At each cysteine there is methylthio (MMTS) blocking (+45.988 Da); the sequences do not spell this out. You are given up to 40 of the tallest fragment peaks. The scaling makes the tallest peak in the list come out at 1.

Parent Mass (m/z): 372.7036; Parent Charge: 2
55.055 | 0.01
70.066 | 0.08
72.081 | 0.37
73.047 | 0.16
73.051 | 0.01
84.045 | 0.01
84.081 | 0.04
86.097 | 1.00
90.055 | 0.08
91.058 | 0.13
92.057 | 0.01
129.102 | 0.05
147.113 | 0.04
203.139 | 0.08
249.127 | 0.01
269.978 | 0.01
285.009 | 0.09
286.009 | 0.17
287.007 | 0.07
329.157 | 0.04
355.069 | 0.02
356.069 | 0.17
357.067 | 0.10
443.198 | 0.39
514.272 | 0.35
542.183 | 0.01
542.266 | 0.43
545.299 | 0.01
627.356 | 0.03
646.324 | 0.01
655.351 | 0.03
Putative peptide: RGDNVLA
Match confidence: almost certain, 98%
Other candidates: n/a
Modifications: none
Theoretical neutral mass: 743.3926 Da
Explained intensity: 70%
Bond coverage: 4 of 6
Source protein: Threonine--tRNA ligase, cytoplasmic (THS1, P04801)
Location: 728-734
Taxon: Saccharomyces cerevisiae
Measured neutral mass: 743.393 Da
Order not fixed by the main ion series: R1-D3
Annotated peaks:
55.055 | 0.01 <?>
70.066 | 0.08 <?>
72.081 | 0.37 <imm. V>
73.047 | 0.16 <?>
73.051 | 0.01 <?>
84.045 | 0.01 <?>
84.081 | 0.04 <?>
86.097 | 1.00 <imm. L/I>
90.055 | 0.08 <y1>
91.058 | 0.13 <?>
92.057 | 0.01 <?>
129.102 | 0.05 <?>
147.113 | 0.04 <?>
203.139 | 0.08 <y2>
249.127 | 0.01 <?>
269.978 | 0.01 <?>
285.009 | 0.09 <?>
286.009 | 0.17 <?>
287.007 | 0.07 <?>
329.157 | 0.04 <b3>
355.069 | 0.02 <?>
356.069 | 0.17 <?>
357.067 | 0.10 <?>
443.198 | 0.39 <b4>
514.272 | 0.35 <a5>
542.183 | 0.01 <?>
542.266 | 0.43 <b5>
545.299 | 0.01 <?>
627.356 | 0.03 <a6>
646.324 | 0.01 <?>
655.351 | 0.03 <b6>

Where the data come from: The material is from Saccharomyces cerevisiae. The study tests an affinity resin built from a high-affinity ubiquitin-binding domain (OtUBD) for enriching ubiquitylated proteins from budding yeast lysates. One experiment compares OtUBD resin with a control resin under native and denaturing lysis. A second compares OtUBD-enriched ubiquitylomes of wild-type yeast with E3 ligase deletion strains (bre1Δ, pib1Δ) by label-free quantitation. Experimental condition: material: whole cell lysate, affinity pulldown eluate; medium: YPD; time: mid-exponential phase. The protease here was trypsin. Mass spectrometer: Q Exactive.